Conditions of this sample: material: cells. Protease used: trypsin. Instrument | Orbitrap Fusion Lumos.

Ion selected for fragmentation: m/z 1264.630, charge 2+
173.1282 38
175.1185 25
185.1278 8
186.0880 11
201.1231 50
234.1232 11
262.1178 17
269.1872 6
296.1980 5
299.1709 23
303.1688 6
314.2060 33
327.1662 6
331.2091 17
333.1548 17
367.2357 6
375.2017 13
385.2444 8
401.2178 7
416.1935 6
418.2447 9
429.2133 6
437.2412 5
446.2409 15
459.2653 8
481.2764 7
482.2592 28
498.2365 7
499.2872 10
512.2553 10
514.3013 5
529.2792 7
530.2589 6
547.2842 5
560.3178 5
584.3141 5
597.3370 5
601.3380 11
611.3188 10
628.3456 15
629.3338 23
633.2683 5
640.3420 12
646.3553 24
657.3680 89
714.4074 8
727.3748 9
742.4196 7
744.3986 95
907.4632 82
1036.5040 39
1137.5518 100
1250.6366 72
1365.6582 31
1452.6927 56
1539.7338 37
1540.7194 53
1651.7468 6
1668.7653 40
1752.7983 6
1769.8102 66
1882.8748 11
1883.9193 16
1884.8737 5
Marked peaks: 175.1185: y1 +R | 331.2091: y3 +GV | 459.2653: y4 +Q | 560.3178: y5 +T | 657.3680: y6 +P | 744.3986: y7 +S | 907.4632: y8 +Y | 1036.5040: y9 +E | 1137.5518: y10 +T | 1250.6366: y11 +I | 1365.6582: y12 +D | 1452.6927: y13 +S | 1539.7338: y14 +S | 1668.7653: y15 +E | 1769.8102: y16 +T | 201.1231: b2 +TV | 314.2060: b3 +L | 385.2444: b4 +A | 499.2872: b5 +N | 646.3553: b6 +F | 640.3420: y6-17 | 727.3748: y7-17 | 1651.7468: y15-17 | 1752.7983: y16-17 | 296.1980: b3-18 | 367.2357: b4-18 | 481.2764: b5-18 | 482.2592: b5-17 | 628.3456: b6-18 | 629.3338: b6-17 | 742.4196: b7-17 | 173.1282: a2 | 185.1278: LA internal | 186.0880: AN internal | 234.1232: NF-28 internal | 262.1178: NF internal | 299.1709: LAN internal | 327.1662: PTQ internal | 333.1548: ANF internal | 375.2017: NFL internal | 446.2409: LANF internal
Likeliest peptide: TVLANFLTESSDITEYSPTQGVR
How sure: high, 99%
Could also be: none
Modifications: none | Molecular formula: C110H174N28O40 | Theoretical neutral mass: 2527.2442 Da | Intensity explained: 85% | Bonds covered: 20 of 22 | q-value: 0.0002